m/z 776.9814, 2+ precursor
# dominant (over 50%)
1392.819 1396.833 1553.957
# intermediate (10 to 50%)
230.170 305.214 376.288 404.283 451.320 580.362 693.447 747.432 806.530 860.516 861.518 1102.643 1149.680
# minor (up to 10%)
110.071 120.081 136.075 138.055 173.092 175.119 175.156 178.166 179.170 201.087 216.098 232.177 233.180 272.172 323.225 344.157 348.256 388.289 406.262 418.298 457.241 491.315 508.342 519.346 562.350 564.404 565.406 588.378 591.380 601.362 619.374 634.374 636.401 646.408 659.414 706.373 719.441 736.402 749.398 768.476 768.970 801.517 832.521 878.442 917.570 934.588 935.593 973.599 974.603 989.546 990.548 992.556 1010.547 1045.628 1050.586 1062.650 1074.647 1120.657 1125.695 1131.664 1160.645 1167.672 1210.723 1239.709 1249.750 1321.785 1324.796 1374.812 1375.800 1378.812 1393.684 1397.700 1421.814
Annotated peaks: b1+ 404.28, b4+ 747.43, y1+ 451.32, y3+ 693.45, y7+ 1149.68, b7+ 1102.64, cleaved tag 305.21, y2+ 580.36, b5+ 13C 861.52, b5+ 860.52, y4+ 806.53, a1+ 376.29, b3+ 619.37, b2+ 491.32, b6+ 973.60, a5+ 832.52, a4+ 719.44, y6+ 1062.65, y5+ 934.59, internal SQQ 344.16, y5-NH3+ 917.57, a3+ 591.38, y6-NH3+ 1045.63, internal SQQI 457.24, b3-H2O+ 601.36, y2-H2O+ 562.35, a7+ 1074.65, y7-H2O+ 1131.66
Ranked matches:
1. (tmtpro)-VSQQILEK(tmtpro) | secure, 99%
Modifications: a TMTpro tag on the N-terminus and a TMTpro tag on K8
Elemental formula: C57[13C]14H123N13[15N]4O20
Calculated mass: 1551.9481 Da
Precursor error: +0.1 ppm
Matched intensity: 39%
Bond coverage: 7 of 7
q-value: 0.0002
Residues the ladder does not order: none

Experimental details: Species: Rattus norvegicus. Sample conditions: material: hippocampus; time: aged (70 weeks old at start); tmt mix: ethanol gavage and water gavage rats; fraction: 6. Protease used: trypsin. The instrument in this experiment was Q Exactive HF.